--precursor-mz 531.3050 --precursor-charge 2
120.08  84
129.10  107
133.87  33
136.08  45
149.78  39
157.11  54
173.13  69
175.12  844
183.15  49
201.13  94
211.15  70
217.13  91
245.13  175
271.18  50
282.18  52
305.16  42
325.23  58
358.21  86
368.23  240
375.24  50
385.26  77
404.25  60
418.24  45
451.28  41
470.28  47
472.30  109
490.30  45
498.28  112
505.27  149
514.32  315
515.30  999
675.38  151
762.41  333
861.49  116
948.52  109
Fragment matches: 175.12: y1, 762.41: y8, 675.38: y7, 505.27: y5, 861.49: y9, 948.52: y10, 201.13: b2, 173.13: a2, 157.11: y1-H2O, 282.18: b3-H2O, 418.24: y4
Rank 1: LSVSGISSVGR
Estimated probability: 99%
PTMs: none; Chemical formula: C44H80N14O16; Calculated monoisotopic mass: 1060.5877 Da; Matched intensity: 40%; Protein: DNA gyrase subunit A (gyrA, A0A4P6HF42); Measured neutral mass: 1060.595 Da; Residues whose order the peaks leave open: G5-I6, S8-G10

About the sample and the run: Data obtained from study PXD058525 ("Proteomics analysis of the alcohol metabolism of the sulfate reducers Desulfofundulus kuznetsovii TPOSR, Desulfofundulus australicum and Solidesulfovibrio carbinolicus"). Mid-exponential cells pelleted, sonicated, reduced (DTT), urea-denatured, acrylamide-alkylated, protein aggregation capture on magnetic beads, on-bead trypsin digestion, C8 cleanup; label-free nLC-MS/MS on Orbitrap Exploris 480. Peptides were produced with trypsin as the protease. Fragmentation: HCD; instrument: Orbitrap Exploris 480.